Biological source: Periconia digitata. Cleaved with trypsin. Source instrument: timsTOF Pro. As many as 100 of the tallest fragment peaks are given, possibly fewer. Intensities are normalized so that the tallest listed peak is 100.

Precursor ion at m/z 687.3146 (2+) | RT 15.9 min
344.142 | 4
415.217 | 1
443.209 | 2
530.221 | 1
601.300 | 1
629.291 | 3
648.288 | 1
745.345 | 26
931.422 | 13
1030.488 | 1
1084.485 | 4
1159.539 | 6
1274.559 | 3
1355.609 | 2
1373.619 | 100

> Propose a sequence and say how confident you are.
VDEVWPDKDDR (99%)

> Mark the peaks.
y5 = 648.288, y6 = 745.345, y7 = 931.422, y8 = 1030.488, y9 = 1159.539, y10 = 1274.559, b3 = 344.142, b4 = 443.209, b5 = 629.291, b9 = 1084.485, a4 = 415.217, p = 1373.619, internal DEVW = 530.221

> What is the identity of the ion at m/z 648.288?
The identity of the m/z 648.288 peak is y5: the last 5 residues (DKDDR), charge 1+.

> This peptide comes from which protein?
N-acetyltransferase domain-containing protein (PDIGIT_LOCUS15266, A0A9W4XSK8), residues 172 to 182.

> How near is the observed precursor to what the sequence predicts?
m/z calculated: 687.3202. Resulting error: -8.2 ppm.

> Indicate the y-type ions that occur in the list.
y5, y6, y7, y8, y9 and y10.